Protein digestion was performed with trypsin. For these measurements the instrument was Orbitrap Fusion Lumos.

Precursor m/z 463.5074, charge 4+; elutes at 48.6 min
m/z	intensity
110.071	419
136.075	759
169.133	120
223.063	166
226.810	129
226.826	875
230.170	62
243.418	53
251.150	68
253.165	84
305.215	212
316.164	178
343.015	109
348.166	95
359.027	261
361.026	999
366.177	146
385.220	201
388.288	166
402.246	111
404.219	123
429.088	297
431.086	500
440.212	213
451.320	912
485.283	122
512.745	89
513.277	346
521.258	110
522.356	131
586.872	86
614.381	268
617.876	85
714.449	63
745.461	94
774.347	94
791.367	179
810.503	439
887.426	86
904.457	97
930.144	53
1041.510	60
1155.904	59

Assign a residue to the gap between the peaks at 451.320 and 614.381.
The residue matching the gap of 163.061 is tyrosine (Y), residue mass 163.063.

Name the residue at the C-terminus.
Lysine [K].

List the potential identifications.
* LRDQYDLHPVYK[TMTpro], 0.99

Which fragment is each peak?
110.071 → imm. H
136.075 → imm. Y
251.150 → int(LH)
253.165 → b2-NH3
305.215 → tag ion
366.177 → int(DLH)
385.220 → b3
451.320 → y1
485.283 → a4
512.745 → b8-NH3²⁺
513.277 → b4
521.258 → b8²⁺
614.381 → y2
774.347 → b6-NH3
791.367 → b6
810.503 → y4
887.426 → b7-NH3
904.457 → b7
1041.510 → b8

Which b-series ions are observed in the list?
b3, b4, b6, b7 and b8.

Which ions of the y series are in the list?
y1, y2 and y4.

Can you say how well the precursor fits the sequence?
m/z (calc) = 463.5076; error = -0.3 ppm.

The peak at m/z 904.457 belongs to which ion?
m/z 904.457 is due to b7, that is, the first 7 residues (LRDQYDL), charge 1+.